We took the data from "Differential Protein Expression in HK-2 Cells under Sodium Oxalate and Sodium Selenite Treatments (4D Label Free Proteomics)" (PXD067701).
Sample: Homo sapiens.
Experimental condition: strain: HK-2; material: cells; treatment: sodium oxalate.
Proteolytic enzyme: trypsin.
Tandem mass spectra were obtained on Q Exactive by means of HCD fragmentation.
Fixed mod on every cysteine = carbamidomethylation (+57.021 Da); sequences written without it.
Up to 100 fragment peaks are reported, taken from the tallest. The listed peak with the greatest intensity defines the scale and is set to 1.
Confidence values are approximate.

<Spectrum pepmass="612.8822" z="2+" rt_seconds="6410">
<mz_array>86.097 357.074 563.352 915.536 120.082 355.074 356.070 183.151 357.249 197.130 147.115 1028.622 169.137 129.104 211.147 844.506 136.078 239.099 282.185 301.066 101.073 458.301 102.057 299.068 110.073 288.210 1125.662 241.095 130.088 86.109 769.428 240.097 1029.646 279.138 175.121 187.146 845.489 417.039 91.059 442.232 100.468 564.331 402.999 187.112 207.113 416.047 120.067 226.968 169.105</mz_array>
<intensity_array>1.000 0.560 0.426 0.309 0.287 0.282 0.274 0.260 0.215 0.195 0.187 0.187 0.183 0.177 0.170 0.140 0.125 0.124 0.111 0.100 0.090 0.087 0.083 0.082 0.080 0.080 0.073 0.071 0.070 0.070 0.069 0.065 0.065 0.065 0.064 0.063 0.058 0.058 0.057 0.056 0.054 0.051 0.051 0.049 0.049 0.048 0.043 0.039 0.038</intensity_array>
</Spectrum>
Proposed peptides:
1. VPLACLLTPLK, 99%
PTMs: only the fixed ones | Elemental formula: C57H101N13O14S | Calculated mass: 1223.7312 Da | Mass error: +15.2 ppm | Cleavages seen: 7 of 10 | Protein: Protein transport protein Sec23B (SEC23B, Q15437) | Residues: 36-46 | Species: Homo sapiens | Measured neutral mass: 1223.750 Da | Termini: one end was not made by the enzyme | Order not fixed by the main ion series: C5-L7, P9-L10
Assignments: 86.097 = Imm-L/I, 129.104 = y1-H2O, 130.088 = y1-NH3, 147.115 = y1, 169.137 = a2, 197.130 = b2, 282.185 = internal-PLA, 357.249 = y3, 458.301 = y4, 563.352 = y10 2+, 844.506 = y7, 915.536 = y8, 1028.622 = y9, 1125.662 = y10